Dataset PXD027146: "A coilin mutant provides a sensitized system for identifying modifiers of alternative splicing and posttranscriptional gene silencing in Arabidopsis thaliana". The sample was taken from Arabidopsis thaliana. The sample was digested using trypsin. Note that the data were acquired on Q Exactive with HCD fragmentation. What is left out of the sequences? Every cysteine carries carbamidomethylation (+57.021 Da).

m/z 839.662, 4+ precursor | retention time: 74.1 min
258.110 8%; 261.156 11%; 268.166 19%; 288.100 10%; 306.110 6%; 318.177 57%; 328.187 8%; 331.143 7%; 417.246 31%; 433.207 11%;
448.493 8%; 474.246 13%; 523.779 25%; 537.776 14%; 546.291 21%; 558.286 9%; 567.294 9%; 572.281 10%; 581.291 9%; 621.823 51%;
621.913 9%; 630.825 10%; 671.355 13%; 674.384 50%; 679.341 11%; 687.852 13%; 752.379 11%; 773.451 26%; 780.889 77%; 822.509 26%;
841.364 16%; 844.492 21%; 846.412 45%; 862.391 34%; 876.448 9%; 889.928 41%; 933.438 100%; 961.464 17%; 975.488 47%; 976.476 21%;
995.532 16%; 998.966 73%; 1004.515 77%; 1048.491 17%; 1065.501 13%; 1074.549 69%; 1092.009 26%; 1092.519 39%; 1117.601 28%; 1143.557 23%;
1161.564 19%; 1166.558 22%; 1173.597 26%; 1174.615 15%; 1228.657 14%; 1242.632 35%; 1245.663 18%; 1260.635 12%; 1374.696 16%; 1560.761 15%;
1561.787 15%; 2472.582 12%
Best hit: LGFDEGKDIVVSVMSSMGEEQICAVKEVGGGK (prob. 99%)
PTMs: only the fixed ones; Formula: C142H235N37O50S3; Measured neutral mass: 3354.619 Da
Marked peaks:
mz,ion
258.110,internal EQ
261.156,y3
288.100,internal MSS-H2O
306.110,internal MSS
318.177,b3
328.187,internal DIV
331.143,internal CAV
417.246,y5
433.207,b4
537.776,b10^2
546.291,y6
621.823,b12-H2O^2
630.825,b12^2
671.355,b13-H2O^2
674.384,y7
679.341,y13-NH3^2
687.852,y13^2
752.379,y14^2
773.451,y8
780.889,y15^2
844.492,y9
846.412,y16^2
862.391,b8
889.928,y17^2
933.438,y18^2
975.488,b9
998.966,y19^2
1004.515,y10
1048.491,y20^2
1074.549,b10
1092.009,y21^2
1092.519,y21^2 M+1
1117.601,y11
1173.597,b11
1228.657,y12-NH3
1242.632,b12-H2O
1245.663,y12
1260.635,b12
1374.696,y13
1560.761,y15